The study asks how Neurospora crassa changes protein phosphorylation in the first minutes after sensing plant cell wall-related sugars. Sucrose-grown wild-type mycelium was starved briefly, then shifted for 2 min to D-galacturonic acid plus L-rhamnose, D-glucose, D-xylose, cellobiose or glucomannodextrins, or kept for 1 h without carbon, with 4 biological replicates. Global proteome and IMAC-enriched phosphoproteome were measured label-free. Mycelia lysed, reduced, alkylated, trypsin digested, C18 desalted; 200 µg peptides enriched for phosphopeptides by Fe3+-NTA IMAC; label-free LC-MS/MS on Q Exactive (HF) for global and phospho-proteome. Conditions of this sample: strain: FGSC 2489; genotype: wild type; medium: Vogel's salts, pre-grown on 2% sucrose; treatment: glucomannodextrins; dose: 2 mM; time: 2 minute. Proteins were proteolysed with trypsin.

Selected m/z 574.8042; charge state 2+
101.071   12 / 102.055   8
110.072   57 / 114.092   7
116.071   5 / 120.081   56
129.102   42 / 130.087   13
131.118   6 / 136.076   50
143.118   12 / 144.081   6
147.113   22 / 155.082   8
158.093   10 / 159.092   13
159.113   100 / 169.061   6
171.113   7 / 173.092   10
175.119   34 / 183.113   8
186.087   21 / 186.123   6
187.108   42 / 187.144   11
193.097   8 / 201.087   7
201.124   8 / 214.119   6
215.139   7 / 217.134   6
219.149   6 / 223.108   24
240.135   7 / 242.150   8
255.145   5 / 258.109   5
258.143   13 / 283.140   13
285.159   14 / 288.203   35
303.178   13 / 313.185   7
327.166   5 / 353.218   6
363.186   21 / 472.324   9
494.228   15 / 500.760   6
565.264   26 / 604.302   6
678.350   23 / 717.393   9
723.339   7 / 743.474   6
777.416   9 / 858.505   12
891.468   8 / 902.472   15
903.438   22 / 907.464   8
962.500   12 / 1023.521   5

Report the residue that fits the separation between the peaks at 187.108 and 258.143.
The distance between the peaks is 71.035, which fits the residue mass of alanine (A), 71.037.

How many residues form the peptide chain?
11 residues in total.

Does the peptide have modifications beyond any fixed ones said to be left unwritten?
No reportable modification.

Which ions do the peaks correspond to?
147.113 [y1 +K], 363.186 [y3 +SE], 494.228 [y4 +M], 565.264 [y5 +A], 283.140 [y5²⁺], 678.350 [y6 +I], 777.416 [y7 +V], 891.468 [y8 +N], 962.500 [y9 +A], 187.108 [b2 +SV], 258.143 [b3 +A], 129.102 [y1-H2O], 130.087 [y1-NH3], 240.135 [b3-H2O], 159.113 [a2], 102.055 [immonium E]

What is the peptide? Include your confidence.
#1 SVANVIAMSEK (very strong, 99%)

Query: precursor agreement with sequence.
The expected m/z is 574.8026, making the error +2.7 ppm.